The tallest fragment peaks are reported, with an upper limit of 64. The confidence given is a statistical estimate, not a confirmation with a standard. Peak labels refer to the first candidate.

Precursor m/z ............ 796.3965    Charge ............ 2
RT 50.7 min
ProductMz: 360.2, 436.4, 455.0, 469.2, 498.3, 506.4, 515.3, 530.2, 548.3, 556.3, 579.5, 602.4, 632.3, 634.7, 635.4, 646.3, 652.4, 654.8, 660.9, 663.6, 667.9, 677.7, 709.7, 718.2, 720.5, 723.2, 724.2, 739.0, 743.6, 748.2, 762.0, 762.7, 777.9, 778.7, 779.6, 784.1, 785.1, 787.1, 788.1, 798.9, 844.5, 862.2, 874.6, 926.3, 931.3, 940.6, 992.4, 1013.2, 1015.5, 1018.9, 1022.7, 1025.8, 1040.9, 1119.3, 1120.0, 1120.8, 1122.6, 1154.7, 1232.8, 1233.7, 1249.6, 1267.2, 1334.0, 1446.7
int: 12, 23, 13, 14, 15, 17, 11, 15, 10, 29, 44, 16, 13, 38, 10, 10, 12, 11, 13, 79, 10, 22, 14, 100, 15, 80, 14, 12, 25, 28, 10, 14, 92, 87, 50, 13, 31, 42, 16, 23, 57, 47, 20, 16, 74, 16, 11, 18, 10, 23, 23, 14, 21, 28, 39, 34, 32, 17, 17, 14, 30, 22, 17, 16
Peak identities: {"634.7": "y6", "844.5": "y8 +PL", "931.3": "y9 +S", "1120.0": "y11 +TS", "1232.8": "y12 +I", "1334.0": "y13 +T", "360.2": "b3 +EET", "748.2": "b7", "1015.5": "b10 +PLG", "556.3": "b5-H2O", "940.6": "b9-H2O", "787.1": "precursor-H2O(2+)", "1120.8": "y11 13C", "1233.7": "y12 13C"}
Match: EETITSSPLGSDLDK
Confidence: fairly high, 90%
Could also be: none
Modified residues: none | Monoisotopic mass: 1590.7625 Da | Precursor mass error: +10.0 ppm | Matched intensity: 25% | From protein: Glutamate synthase (Ferredoxin) (SAMN02745229_03895, A0A1M6FDK2) | Measured neutral mass: 1590.778 Da | Order taken from the database: T5-S6, P8-L9, S11-K15

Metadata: Enzyme used for proteolysis: trypsin. Fragmentation: CID. Low-resolution MS/MS; allow 0.5 m/z on fragment masses.